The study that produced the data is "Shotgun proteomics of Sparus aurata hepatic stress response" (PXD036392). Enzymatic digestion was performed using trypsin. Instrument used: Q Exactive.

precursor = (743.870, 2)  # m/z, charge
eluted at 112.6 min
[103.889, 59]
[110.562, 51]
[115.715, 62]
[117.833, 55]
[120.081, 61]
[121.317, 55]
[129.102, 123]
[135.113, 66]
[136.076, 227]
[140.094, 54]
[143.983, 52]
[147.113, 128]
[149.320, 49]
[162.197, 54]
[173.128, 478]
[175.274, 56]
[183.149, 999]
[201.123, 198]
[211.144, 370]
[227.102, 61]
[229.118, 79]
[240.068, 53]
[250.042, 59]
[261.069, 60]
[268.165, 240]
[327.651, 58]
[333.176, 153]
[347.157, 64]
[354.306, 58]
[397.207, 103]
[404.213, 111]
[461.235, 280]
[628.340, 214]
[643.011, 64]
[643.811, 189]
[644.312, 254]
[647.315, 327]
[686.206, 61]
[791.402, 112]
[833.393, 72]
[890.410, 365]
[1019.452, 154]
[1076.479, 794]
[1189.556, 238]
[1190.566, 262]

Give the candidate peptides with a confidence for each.
SIPLGEGWWGAGEK (99%)

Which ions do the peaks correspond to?
129.10: y1-H2O
147.11: y1
173.13: a2
183.15: internal-IP-CO
201.12: b2
211.14: internal-IP
268.17: internal-PLG
333.18: y3
397.21: internal-PLGE
404.21: y4
461.24: y5
643.81: y12++
644.31: y12++ iso1
647.32: y6
833.39: y7
890.41: y8
1019.45: y9
1076.48: y10
1189.56: y11
1190.57: y11 iso1

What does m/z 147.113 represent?
m/z 147.113 represents y1, namely the last residue (K), charge 1+.

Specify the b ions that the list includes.
b2.

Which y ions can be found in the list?
y1, y3, y4, y5, y6, y7, y8, y9, y10, y11 and y12.